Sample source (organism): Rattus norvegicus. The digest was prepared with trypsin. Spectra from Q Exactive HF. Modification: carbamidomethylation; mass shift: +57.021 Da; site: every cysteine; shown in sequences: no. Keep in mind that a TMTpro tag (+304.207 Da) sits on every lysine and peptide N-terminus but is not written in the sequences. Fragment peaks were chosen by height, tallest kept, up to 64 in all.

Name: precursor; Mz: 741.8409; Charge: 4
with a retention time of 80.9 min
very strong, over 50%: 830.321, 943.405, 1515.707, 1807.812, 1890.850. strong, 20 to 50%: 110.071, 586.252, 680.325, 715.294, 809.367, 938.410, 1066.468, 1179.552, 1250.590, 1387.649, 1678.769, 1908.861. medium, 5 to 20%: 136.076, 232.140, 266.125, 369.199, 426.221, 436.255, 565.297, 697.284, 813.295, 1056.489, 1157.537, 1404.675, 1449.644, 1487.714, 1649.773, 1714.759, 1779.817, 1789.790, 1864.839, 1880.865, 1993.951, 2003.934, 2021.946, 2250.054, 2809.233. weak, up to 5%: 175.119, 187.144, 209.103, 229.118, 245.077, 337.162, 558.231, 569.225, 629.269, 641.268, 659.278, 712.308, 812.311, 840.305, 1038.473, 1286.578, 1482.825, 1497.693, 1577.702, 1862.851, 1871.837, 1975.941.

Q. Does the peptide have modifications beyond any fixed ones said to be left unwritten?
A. No, none to report.

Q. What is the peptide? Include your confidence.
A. MEDEEQLAHQYETIIDECGHGR
Match confidence: 99%

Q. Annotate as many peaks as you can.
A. {"110.071": "imm(H)", "136.076": "imm(Y)", "175.119": "y1", "209.103": "AH internal", "229.118": "ID internal", "232.140": "y2", "245.077": "ED internal", "266.125": "HQ internal", "337.162": "AHQ internal", "369.199": "y3", "426.221": "y4", "436.255": "b1", "558.231": "HQYE internal", "565.297": "b2", "569.225": "y5-NH3", "586.252": "y5", "680.325": "b3", "697.284": "y6-H2O", "715.294": "y6", "809.367": "b4", "812.311": "y7-H2O", "813.295": "y7-NH3", "830.321": "y7", "938.410": "b5", "943.405": "y8", "1038.473": "y9-H2O", "1056.489": "y9", "1066.468": "b6", "1157.537": "y10", "1179.552": "b7", "1250.590": "b8", "1286.578": "y11", "1387.649": "b9", "1449.644": "y12", "1487.714": "a10", "1497.693": "b10-H2O", "1515.707": "b10", "1577.702": "y13", "1678.769": "b11", "1714.759": "y14", "1779.817": "a12", "1789.790": "b12-H2O", "1807.812": "b12", "1880.865": "y16-H2O", "1890.850": "b13-H2O", "1908.861": "b13", "1993.951": "a14", "2003.934": "b14-H2O", "2021.946": "b14", "2250.054": "b16"}

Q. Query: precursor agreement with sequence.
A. The mass error is -0.2 ppm, as the calculated m/z is 741.8410.

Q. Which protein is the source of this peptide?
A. Synaptic vesicle glycoprotein 2B (Sv2b, Q63564), residues 85 to 106.

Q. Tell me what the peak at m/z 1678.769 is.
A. The signal at m/z 1678.769 corresponds to b11, namely the first 11 residues (MEDEEQLAHQY), charge 1+.

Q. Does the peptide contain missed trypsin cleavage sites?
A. No missed sites.